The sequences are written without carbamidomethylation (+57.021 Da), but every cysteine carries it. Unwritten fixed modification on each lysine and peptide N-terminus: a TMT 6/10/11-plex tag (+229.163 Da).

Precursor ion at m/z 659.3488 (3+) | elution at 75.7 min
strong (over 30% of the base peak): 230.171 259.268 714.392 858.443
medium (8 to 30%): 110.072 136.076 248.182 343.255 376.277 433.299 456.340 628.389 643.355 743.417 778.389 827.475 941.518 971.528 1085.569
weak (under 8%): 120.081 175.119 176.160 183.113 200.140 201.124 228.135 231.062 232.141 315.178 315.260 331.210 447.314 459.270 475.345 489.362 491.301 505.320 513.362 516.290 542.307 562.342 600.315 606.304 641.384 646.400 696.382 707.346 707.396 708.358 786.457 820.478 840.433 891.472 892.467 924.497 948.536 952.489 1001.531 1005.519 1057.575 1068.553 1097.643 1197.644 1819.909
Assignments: {"858.443": "b6", "714.392": "y7-CH4SO", "230.171": "intact tag", "1085.569": "b8", "628.389": "b4", "643.355": "y6-CH4SO", "778.389": "y7", "343.255": "b1", "456.340": "b2", "743.417": "b5", "941.518": "y9-CH4SO", "971.528": "b7", "827.475": "y8-CH4SO", "315.260": "a1", "542.307": "y5-CH4SO", "232.141": "y2", "175.119": "y1", "459.270": "y4", "513.362": "b3", "1057.575": "a8", "840.433": "b6-H2O", "707.346": "y6", "1005.519": "y9", "331.210": "y3", "606.304": "y5", "891.472": "y8", "1068.553": "b8-NH3"}
Best candidate: ILGDN[+0.9840]DINIATM[+15.9949]QVGR
ID confidence: almost certain, 99%
Next best: n/a
Theoretical neutral mass: 1975.0247 Da; Precursor error: -0.1 ppm; Intensity explained: 60%; From protein: D-3-phosphoglycerate dehydrogenase (serA, P35136); Taxon: Bacillus subtilis; Stretches of unproven order: none

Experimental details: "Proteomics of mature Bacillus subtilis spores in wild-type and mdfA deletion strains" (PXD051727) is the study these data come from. Species sampled: Bacillus subtilis PY79. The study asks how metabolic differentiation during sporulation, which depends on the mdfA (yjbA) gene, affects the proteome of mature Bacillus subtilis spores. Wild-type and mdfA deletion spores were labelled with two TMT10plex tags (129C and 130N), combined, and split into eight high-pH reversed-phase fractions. Recorded for this sample: strain: PY79; material: mature spores; extract: high pH reversed-phase peptide fraction; fraction: 3. The sample was digested using trypsin. Instrument for these spectra: Orbitrap Fusion.